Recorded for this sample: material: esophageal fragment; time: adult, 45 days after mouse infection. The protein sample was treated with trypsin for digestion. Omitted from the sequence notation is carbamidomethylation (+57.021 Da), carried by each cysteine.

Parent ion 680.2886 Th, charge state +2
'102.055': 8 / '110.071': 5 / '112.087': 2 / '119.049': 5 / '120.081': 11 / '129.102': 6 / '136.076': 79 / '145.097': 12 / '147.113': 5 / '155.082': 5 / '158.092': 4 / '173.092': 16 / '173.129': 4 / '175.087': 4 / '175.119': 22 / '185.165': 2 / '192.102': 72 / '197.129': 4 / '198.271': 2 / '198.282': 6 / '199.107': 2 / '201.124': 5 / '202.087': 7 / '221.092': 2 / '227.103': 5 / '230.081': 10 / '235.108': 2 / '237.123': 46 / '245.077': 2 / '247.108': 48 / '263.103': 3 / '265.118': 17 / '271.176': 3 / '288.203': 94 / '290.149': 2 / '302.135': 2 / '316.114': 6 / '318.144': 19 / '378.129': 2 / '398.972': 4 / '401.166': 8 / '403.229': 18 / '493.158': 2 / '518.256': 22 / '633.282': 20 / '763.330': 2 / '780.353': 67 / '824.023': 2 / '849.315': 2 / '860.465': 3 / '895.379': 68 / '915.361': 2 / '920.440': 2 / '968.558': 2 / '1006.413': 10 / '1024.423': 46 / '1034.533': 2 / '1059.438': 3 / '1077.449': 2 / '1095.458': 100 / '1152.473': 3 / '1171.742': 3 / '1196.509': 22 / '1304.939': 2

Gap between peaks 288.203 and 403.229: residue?
Delta = 115.026; match: aspartate (D) (residue mass 115.027).

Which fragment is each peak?
175.119 y1; 288.203 y2; 403.229 y3; 518.256 y4; 633.282 y5; 780.353 y6; 895.379 y7; 1024.423 y8; 1095.458 y9; 1196.509 y10; 265.118 b2; 158.092 y1-NH3; 271.176 y2-NH3; 763.330 y6-NH3; 1006.413 y8-H2O; 1077.449 y9-H2O; 247.108 b2-H2O; 318.144 b3-H2O; 237.123 a2; 145.097 int TA-CO; 155.082 int TA-H2O; 173.092 int TA; 235.108 int DF-CO; 245.077 int ED; 263.103 int DF; 302.135 int TAE; 316.114 int AED; 378.129 int DFD; 493.158 int DFDD; 102.055 imm E; 112.087 imm R-NH3; 120.081 imm F; 136.076 imm Y

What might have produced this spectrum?
- YTAEDFDDDLR	99%

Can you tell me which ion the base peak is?
m/z 1095.458 is identified as y9, representing the last 9 residues (AEDFDDDLR), charge 1+.